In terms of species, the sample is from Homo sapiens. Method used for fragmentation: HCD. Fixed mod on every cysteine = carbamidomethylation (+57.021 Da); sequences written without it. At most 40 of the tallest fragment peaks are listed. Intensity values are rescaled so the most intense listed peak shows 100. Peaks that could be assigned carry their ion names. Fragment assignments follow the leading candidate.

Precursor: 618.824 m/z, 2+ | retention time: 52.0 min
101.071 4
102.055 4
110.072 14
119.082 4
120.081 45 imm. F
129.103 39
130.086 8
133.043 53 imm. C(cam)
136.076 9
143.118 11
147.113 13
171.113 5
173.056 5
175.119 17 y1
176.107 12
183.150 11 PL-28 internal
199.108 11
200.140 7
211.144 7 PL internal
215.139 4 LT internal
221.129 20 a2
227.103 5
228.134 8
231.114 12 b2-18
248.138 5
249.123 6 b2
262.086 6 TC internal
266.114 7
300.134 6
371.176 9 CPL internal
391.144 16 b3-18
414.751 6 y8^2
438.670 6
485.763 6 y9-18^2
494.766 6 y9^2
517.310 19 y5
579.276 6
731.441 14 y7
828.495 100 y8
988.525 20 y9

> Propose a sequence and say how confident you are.
#1 FTCPLTGATLR, 99%

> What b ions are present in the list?
b2.